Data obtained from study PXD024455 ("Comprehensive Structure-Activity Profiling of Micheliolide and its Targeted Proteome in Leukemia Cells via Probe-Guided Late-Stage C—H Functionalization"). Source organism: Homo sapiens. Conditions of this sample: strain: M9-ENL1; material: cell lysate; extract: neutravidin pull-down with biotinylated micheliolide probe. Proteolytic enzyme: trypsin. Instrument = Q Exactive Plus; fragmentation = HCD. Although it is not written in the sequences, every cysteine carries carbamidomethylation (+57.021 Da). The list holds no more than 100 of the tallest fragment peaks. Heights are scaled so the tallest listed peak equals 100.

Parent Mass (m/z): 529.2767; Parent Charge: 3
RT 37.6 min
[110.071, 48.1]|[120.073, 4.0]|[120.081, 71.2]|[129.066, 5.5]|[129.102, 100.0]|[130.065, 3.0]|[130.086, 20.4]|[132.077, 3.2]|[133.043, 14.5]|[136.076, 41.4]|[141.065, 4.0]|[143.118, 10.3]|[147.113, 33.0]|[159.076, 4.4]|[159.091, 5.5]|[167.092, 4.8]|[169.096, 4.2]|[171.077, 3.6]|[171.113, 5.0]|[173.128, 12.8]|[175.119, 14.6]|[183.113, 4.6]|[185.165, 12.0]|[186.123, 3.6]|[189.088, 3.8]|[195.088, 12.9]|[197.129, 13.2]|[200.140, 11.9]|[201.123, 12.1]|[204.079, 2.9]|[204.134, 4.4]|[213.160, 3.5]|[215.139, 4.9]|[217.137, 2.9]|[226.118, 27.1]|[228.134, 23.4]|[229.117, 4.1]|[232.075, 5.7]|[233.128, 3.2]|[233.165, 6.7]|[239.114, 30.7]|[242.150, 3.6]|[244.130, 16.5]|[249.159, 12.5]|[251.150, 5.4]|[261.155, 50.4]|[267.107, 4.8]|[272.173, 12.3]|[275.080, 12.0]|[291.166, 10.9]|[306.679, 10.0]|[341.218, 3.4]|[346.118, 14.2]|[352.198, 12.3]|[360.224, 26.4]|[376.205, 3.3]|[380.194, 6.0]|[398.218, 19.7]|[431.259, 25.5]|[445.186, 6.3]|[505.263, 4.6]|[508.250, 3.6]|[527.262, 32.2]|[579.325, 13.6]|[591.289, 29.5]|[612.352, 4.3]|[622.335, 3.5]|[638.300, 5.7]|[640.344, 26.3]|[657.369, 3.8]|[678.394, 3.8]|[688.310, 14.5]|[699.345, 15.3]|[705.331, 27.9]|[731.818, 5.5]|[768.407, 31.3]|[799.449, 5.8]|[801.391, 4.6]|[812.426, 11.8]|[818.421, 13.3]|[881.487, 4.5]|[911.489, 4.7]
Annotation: 147.113: y1 +K, 360.224: y3 +VN, 431.259: y4 +A, 591.289: y5 +C, 705.331: y6 +N, 818.421: y7 +L, 261.155: b2 +FL, 398.218: b3 +H, 527.262: b4 +E, 640.344: b5 +I, 768.407: b6 +Q, 881.487: b7 +L, 129.102: y1-H2O, 130.086: y1-NH3, 244.130: y2-NH3, 688.310: y6-NH3, 801.391: y7-NH3, 622.335: b5-H2O, 233.165: a2, 612.352: a5, 143.118: internal AV-CO, 171.113: internal AV, 200.140: internal LN-CO, 204.079: internal CA-CO, 228.134: internal LN, 232.075: internal CA, 239.114: internal HE-CO, 242.150: internal IQ, 251.150: internal LH, 267.107: internal HE, 275.080: internal NC, 346.118: internal NCA, 380.194: internal LHE, 445.186: internal NCAV, 508.250: internal HEIQ, 110.071: imm. H, 120.081: imm. F, 133.043: imm. C(cam)
Proposed peptides:
1. FLHEIQLNCAVNK	high
PTMs: only the fixed ones | Elemental formula: C70H112N20O20S | Intensity explained: 68% | Backbone bonds with an ion: 10 of 12 | Source protein: Rho GTPase-activating protein 25 (ARHGAP25, P42331) | Position in protein: 294-306 | Stretches of unproven order: F1-L2, V11-N12